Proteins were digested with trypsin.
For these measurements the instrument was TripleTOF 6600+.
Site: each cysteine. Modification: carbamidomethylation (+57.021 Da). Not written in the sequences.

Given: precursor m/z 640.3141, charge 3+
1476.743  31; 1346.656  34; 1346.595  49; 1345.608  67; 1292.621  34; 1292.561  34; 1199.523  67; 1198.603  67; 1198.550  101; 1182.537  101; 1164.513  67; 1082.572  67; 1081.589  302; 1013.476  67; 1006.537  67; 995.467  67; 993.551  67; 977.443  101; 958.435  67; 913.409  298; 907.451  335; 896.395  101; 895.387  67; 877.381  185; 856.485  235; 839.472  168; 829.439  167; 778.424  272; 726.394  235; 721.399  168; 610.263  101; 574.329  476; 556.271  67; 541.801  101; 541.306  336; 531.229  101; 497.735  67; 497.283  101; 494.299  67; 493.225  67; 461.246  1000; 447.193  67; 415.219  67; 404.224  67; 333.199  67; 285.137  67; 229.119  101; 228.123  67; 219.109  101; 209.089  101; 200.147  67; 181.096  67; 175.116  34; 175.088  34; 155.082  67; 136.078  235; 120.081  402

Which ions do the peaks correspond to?
y1 +R (175.116), y4 +ATG (404.224), y5 +G (461.246), y6 +I (574.329), y7 +F (721.399), y8 +G (778.424), y9 +E (907.451), y10 +V (1006.537), b2 +FA (219.109), b5 +GGN (447.193), b6 +Y (610.263), b9 +TTT (913.409), b12 +VEG (1198.550), b13 +F (1345.608), b9-H2O (895.387), b9-NH3 (896.395), internal VE (229.119), imm. F (120.081), imm. Y (136.078)

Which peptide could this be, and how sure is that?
{"FAGGNYTTTVEGFIGATGR": "99%"}

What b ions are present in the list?
b2, b5, b6, b9, b12 and b13.

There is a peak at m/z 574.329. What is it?
The identity of the m/z 574.329 peak is y6: the last 6 residues (IGATGR), charge 1+.

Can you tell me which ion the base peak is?
At m/z 461.246: y5, corresponding to the last 5 residues (GATGR), charge 1+.